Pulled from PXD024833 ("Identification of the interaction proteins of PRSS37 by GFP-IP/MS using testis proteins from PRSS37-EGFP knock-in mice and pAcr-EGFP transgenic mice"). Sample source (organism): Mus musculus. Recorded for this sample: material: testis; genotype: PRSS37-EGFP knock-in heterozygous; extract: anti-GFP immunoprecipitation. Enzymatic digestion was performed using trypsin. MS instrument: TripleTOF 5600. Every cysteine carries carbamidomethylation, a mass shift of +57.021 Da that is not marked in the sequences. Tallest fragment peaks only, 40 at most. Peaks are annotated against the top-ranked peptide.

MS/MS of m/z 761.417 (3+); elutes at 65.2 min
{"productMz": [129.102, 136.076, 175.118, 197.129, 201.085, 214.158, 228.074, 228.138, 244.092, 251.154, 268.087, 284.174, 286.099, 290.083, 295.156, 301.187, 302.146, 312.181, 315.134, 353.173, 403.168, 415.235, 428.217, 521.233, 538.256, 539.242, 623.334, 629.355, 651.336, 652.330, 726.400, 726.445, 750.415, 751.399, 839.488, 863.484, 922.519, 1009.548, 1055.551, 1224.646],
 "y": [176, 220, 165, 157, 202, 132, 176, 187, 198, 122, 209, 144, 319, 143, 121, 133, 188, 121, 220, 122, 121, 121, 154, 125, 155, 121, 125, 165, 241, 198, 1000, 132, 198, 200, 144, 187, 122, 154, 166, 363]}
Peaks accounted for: y1 = 175.118 | y2 = 312.181 | y5 = 629.355 | y6 = 726.400 | y7 = 839.488 | y2-NH3 = 295.156 | y8-CH4SO = 922.519 | y9-H2O = 1055.551 | y12-CH4SO = 1224.646 | b5-H2O = 538.256 | b5-NH3 = 539.242 | b6-H2O = 651.336 | b6-NH3 = 652.330 | b7-H2O = 750.415 | b7-NH3 = 751.399 | b8-H2O = 863.484 | a2 = 214.158 | internal AE = 201.085 | internal EN = 244.092 | internal LPGF = 415.235 | internal LAEN = 428.217
Top candidate: QLAENLVIIGGTSM[Oxidation]LPGFLHR
Chance of being right: 90%
Other possibilities: none found
Chemical formula: C102H168N28O29S
Calculated mass: 2281.2253 Da
Backbone bonds with an ion: 5 of 20
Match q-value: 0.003
Organism: Mus musculus
Precursor neutral mass: 2281.229 Da
Stretches of unproven order: Q1-M14, G17-L19